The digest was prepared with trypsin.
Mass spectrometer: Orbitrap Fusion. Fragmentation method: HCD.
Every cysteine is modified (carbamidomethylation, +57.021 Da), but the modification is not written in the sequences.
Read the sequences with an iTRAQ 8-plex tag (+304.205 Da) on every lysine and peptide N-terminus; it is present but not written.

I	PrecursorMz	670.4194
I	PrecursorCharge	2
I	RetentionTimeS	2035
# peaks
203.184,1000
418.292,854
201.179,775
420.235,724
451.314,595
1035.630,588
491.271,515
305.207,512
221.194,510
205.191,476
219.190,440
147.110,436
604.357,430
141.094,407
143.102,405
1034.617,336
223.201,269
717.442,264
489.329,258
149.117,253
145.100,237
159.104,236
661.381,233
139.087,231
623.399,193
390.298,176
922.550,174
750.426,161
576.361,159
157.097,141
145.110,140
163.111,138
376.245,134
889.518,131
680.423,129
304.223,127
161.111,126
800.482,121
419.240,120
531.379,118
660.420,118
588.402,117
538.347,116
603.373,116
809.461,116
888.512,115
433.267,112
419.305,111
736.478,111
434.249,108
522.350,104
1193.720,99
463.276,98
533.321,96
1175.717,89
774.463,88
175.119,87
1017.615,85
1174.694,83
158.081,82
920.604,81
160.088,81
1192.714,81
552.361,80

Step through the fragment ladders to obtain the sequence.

A precursor at m/z 670.4194 with charge 2+ means a neutral mass of 1338.824 Da.

y ions in order from the C-terminus, measured from water plus a proton (19.018):
y1 451.314: +432.296 = K(+304.21)
y2 522.350: +71.036 = A
y3 623.399: +101.049 = T
y4 736.478: +113.079 = L/I
y6 920.604: +184.126 = a gap that may be A + L/I (this step gives no order)
Final y -> MH+: 419.23 = D with the terminal +304.21

In the b series, reading runs from the N-terminus and begins at a proton (1.007):
b1 420.235: +419.228 = D with the terminal +304.21
b2 491.271: +71.036 = A
b3 604.357: +113.086 = L/I
b4 717.442: +113.085 = L/I
b6 889.518: +172.076 = a gap that may be A + T (this step gives no order)
Step from the final b ion to the whole peptide (MH+ - H2O): 432.30 = K(+304.21)

The matching peptide is DAIITAK; 1338.833 Da is its calculated mass. These steps cannot tell L from I.

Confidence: 99%
Fragment annotation:
451.314	y1+
522.350	y2+
623.399	y3+
736.478	y4+
920.604	y6+
420.235	b1+
491.271	b2+
604.357	b3+
717.442	b4+
889.518	b6+
800.482	b5-H2O+
463.276	a2+
576.361	a3+
305.207	tag ion